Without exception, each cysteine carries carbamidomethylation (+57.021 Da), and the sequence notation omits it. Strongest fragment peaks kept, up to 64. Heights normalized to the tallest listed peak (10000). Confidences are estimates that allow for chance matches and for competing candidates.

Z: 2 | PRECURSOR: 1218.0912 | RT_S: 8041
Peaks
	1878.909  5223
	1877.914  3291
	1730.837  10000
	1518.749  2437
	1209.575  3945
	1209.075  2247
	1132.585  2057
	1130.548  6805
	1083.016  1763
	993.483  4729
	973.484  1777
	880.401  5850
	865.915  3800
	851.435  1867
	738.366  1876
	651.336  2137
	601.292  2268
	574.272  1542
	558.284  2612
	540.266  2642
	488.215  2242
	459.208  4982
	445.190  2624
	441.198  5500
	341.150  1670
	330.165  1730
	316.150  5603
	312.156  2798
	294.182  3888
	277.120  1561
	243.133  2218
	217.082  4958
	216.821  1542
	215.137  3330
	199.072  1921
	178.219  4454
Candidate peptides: {"EISEVFPDQFIHLGGDEVEFK": "99%"}
Modifications: none | Elemental formula: C112H163N25O36 | Precursor mass error: -0.6 ppm | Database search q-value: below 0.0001 | Protein: Beta-hexosaminidase subunit beta (HEXB, P07686) | Location: 339-359 | Observed mass: 2434.168 Da | Order taken from the database: E1-I2, P7-D8, Q9-I11, G14-D16, E17-E19, F20-K21
Fragment ions: 1730.837 = y15, 1130.548 = y10, 880.401 = y8, 316.150 = int(SEV), 441.198 = b4-H2O, 1878.909 = y16 13C, 459.208 = b4, 217.082 = int(SE), 993.483 = y9, 1209.575 = precursor-NH3++, 294.182 = y2, 865.915 = y15++, 215.137 = a2, 1877.914 = y16, 312.156 = b3-H2O, 540.266 = b5-H2O, 558.284 = b5, 1518.749 = y13, 1209.075 = precursor-H2O++, 488.215 = int(FPDQ), 243.133 = b2, 651.336 = y5, 199.072 = int(SE-H2O), 330.165 = b3, 277.120 = int(EF)

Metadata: The sample comes from Homo sapiens. Recorded for this sample: material: retinal pigment epithelium, organelle-enriched fraction; clinical group: early AMD (Minnesota Grading System stage 2). The enzyme used for digestion was trypsin. These spectra were measured on Orbitrap Fusion Lumos.